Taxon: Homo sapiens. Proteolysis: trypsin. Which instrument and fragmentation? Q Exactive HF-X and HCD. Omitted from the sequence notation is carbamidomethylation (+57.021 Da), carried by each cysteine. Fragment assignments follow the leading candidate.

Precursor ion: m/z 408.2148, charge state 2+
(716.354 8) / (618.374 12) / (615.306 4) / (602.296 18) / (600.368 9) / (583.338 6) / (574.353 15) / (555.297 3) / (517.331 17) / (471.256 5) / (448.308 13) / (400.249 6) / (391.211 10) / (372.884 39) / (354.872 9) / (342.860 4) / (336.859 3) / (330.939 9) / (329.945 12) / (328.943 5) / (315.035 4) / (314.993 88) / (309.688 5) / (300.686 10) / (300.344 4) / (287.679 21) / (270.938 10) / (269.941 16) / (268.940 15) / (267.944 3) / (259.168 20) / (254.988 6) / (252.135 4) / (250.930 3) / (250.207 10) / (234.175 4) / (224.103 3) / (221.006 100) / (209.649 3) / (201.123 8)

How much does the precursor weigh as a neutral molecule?
A neutral mass of 814.415 Da follows from (m/z − 1.00728) × 2.

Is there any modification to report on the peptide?
Yes, the peptide has phosphorylation on S3 and a SILAC label on K6.

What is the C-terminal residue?
Valine, i.e. V.

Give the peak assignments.
- 259.168: y5-H3PO4²⁺
- 517.331: y5-H3PO4
- 448.308: y4
- 618.374: y6-H3PO4
- 250.207: y2
- 300.686: b6-H3PO4²⁺
- 600.368: b6-H3PO4
- 716.354: y6
- 201.123: b2
- 615.306: y5

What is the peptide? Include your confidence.
VTS(+79.97)PTK(+4.03)V (confidence 99%)

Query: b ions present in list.
b2.